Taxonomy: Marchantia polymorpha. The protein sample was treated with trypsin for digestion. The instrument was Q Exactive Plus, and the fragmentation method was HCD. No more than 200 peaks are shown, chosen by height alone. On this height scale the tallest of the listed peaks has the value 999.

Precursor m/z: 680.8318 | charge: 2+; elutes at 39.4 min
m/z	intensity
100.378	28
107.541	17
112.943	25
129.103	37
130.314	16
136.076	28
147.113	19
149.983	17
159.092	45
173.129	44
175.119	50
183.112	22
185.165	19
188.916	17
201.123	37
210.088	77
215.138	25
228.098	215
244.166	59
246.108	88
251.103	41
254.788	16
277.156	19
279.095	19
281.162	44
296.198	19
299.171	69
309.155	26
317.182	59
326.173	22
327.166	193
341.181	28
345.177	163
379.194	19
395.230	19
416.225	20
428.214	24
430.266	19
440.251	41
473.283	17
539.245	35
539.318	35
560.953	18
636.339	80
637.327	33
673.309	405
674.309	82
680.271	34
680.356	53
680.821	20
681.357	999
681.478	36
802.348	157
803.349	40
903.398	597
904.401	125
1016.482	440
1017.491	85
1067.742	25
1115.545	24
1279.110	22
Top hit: GSTVITEPC(cam)SGPR [firm]
Calculated mass: 1359.6453 Da
Backbone bonds with an ion: 7 of 12
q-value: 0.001
Measured neutral mass: 1359.649 Da
Order taken from the database: G1-T3, P8-C9, S10-P12
Peak annotations: 175.12 y1; 416.23 y4; 673.31 y6; 802.35 y7; 903.40 y8; 1016.48 y9; 1115.55 y10; 246.11 b3; 345.18 b4; 228.10 b3-H2O; 327.17 b4-H2O; 440.25 b5-H2O; 317.18 a4; 173.13 TV-CO internal; 183.11 TV-H2O internal; 201.12 TV internal; 215.14 IT internal; 674.31 y6 iso1; 803.35 y7 iso1; 904.40 y8 iso1; 1017.49 y9 iso1